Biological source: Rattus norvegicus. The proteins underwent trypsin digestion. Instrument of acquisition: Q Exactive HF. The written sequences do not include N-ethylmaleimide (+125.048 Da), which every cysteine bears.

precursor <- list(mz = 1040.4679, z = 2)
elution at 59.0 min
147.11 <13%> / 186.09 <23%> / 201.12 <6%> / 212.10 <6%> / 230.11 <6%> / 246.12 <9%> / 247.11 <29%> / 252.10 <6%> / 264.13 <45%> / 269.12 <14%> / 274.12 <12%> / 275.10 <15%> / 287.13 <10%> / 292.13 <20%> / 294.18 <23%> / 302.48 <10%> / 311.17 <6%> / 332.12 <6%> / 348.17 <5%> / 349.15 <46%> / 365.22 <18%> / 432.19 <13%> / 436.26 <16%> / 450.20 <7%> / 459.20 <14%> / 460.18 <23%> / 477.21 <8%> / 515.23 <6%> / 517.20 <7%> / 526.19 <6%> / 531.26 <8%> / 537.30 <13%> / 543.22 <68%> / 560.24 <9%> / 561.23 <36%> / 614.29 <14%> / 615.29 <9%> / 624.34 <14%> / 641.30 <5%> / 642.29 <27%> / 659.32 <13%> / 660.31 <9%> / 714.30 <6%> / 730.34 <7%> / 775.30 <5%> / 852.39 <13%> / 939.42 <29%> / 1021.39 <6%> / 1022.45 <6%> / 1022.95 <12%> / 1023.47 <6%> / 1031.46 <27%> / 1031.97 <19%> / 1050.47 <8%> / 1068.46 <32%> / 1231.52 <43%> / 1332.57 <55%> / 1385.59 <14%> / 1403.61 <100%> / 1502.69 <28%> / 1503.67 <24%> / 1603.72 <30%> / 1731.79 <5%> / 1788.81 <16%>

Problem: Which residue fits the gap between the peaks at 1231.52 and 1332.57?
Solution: The gap equals 101.05 and corresponds to threonine (T), which has a residue mass of 101.05.

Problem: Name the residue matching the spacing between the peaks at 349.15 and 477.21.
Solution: The two peaks differ by 128.06; this matches glutamine (Q), residue mass 128.06.

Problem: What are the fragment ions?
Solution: y1 = 147.11 | internal GQ = 186.09 | internal TV = 201.12 | internal QT-18 = 212.10 | internal QT = 230.11 | a2 = 264.13 | internal GQT-18 = 269.12 | b2-18 = 274.12 | b2-17 = 275.10 | internal GQT = 287.13 | b2 = 292.13 | y2 = 294.18 | b3-17 = 332.12 | b3 = 349.15 | y3 = 365.22 | y4 = 436.26 | internal YGQT = 450.20 | b4-18 = 459.20 | b4-17 = 460.18 | b4 = 477.21 | y5 = 537.30 | b5-18 = 560.24 | b5-17 = 561.23 | y6 = 624.34 | b6-18 = 659.32 | y7 = 852.39 | y8 = 939.42 | precursor-18(2+) = 1031.46 | y9 = 1068.46 | y10 = 1231.52 | y11 = 1332.57 | y12-18 = 1385.59 | y12 = 1403.61 | y13 = 1502.69 | y14 = 1603.72 | y15 = 1731.79 | y16 = 1788.81

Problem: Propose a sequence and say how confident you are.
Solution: QYGQTVATYESCSTAAFK [secure]

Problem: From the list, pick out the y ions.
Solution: y1, y2, y3, y4, y5, y6, y7, y8, y9, y10, y11, y12, y13, y14, y15 and y16.

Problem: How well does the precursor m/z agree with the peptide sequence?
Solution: m/z calculated: 1040.4700. Resulting error: -2.1 ppm.

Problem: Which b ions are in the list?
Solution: b2, b3 and b4.

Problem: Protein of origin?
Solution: Carnitine O-palmitoyltransferase 2, mitochondrial (Cpt2, P18886), residues 478 to 495.